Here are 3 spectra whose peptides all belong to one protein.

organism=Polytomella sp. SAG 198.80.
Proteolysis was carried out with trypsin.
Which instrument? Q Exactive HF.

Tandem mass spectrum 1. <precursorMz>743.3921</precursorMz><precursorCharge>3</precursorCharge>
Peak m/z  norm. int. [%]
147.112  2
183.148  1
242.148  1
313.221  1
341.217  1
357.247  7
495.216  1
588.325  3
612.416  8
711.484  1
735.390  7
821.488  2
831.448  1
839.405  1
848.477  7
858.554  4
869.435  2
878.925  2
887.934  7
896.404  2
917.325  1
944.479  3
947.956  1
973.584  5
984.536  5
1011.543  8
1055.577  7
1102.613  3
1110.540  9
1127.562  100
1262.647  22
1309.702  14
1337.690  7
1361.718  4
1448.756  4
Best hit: IGAVLPDNSVC(+57.02)EDFVPVIKR, 99%
What each peak is: y5 at 612.416, y6 at 711.484, y7 at 858.554, y8 at 973.584, y9 at 1102.613, y10 at 1262.647, y11 at 1361.718, y12 at 1448.756, y14 2+ at 839.405, y15 2+ at 887.934, y16 2+ at 944.479, b3 at 242.148, b4 at 341.217, y15-H2O 2+ at 878.925, a4 at 313.221
Another precursor seems to contribute: RGFVQFIYDPIK/2 at m/z 741.90, with y1 at 147.112, y3 at 357.247, b5 at 588.325, b6 at 735.390, b7 at 848.477

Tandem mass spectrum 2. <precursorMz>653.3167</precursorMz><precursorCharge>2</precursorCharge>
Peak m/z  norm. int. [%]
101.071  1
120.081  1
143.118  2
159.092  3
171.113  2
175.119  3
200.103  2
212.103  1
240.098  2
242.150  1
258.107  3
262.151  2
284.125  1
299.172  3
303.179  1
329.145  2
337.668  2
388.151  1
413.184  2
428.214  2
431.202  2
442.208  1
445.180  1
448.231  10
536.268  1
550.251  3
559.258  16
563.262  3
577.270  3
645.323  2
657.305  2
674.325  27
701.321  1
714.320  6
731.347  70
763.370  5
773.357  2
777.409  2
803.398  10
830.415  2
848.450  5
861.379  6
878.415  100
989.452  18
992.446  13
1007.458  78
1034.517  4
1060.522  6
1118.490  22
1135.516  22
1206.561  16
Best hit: VAQEFGPEWSR, 99%
What each peak is: y1 at 175.119, y2 at 262.151, y3 at 448.231, y4 at 577.270, y5 at 674.325, y5 2+ at 337.668, y6 at 731.347, y7 at 878.415, y8 at 1007.458, y9 at 1135.516, y10 at 1206.561, b2 at 171.113, b3 at 299.172, b4 at 428.214, y3-NH3 at 431.202, y4-H2O at 559.258, y5-NH3 at 657.305, y6-NH3 at 714.320, y8-H2O at 989.452, y9-NH3 at 1118.490, a2 at 143.118, internal AQ at 200.103, internal QE-H2O at 240.098, internal QE at 258.107, internal GPE at 284.125, internal AQE at 329.145, internal PEW at 413.184, immonium Q at 101.071, immonium F at 120.081, immonium W at 159.092

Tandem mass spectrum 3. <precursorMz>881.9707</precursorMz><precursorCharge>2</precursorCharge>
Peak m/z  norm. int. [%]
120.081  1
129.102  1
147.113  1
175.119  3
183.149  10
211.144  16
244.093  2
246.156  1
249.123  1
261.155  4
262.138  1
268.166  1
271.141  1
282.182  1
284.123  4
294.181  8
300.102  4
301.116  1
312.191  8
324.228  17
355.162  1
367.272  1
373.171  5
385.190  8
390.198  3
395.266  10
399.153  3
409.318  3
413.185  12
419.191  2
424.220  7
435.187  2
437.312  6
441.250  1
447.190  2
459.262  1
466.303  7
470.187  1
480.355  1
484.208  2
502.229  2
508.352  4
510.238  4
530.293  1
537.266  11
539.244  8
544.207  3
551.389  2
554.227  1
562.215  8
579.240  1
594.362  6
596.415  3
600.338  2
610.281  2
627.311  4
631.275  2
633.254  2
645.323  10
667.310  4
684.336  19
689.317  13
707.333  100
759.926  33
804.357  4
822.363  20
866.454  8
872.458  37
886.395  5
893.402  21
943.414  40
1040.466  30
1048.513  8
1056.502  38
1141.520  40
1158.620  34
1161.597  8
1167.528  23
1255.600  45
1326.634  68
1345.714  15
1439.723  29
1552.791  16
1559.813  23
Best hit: IPLLAAQLGSDFFQDK, 99%
What each peak is: y1 at 147.113, y2 at 262.138, y3 at 390.198, y4 at 537.266, y5 at 684.336, y7 at 886.395, y8 at 943.414, y9 at 1056.502, y11 at 1255.600, y12 at 1326.634, y13 at 1439.723, y14 at 1552.791, b2 at 211.144, b3 at 324.228, b4 at 437.312, b5 at 508.352, y1-H2O at 129.102, y3-NH3 at 373.171, y5-NH3 at 667.310, y10-NH3 at 1167.528, a2 at 183.149, a4 at 409.318, a5 at 480.355, internal AAQ at 271.141, internal PLLA at 395.266, internal PLLAA at 466.303, internal PLLAAQ at 594.362, immonium F at 120.081

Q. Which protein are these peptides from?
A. TOG domain-containing protein (PPAR00522_LOCUS3830, A0A7S0Y9B7, Polytomella parva).

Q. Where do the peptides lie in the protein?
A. IGAVLPDNSVCEDFVPVIKR (115-134), IPLLAAQLGSDFFQDK (424-439), VAQEFGPEWSR (466-476).

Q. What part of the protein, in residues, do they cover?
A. Coverage by residue: 47 of 593 (8%).